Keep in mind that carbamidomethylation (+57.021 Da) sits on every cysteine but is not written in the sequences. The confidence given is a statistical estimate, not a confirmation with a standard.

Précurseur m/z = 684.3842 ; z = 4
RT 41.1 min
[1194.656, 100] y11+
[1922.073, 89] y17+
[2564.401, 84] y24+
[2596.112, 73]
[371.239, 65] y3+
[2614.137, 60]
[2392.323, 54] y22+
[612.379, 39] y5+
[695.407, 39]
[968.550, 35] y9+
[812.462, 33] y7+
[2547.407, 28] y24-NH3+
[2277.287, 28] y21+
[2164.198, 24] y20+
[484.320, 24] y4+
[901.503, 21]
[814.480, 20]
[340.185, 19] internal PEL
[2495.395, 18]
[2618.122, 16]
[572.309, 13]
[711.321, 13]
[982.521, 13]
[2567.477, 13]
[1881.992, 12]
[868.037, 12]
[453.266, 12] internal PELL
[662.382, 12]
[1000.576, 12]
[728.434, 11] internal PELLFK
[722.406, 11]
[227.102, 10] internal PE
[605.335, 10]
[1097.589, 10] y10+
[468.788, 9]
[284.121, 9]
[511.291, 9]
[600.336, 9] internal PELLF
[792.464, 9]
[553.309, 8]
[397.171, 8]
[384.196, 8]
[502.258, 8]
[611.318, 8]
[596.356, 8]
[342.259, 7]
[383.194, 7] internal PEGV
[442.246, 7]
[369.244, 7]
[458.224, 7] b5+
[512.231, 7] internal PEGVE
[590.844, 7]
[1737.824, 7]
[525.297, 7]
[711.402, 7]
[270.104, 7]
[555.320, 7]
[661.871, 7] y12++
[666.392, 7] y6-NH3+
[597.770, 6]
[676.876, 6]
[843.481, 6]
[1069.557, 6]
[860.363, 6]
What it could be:
1) GLATDLGGKPELLFKPEGVEAQLPVR	99%
PTMs: none | Error: +0.4 ppm | Matched intensity: 56% | Cleavages seen: 13 of 25 | Measured neutral mass: 2733.508 Da

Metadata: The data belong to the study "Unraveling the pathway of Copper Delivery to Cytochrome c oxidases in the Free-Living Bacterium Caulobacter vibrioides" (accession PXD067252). Biological source: Caulobacter vibrioides NA1000. The sample: strain: NA1000; material: whole cells. The protein sample was treated with trypsin for digestion. Instrument = timsTOF Pro.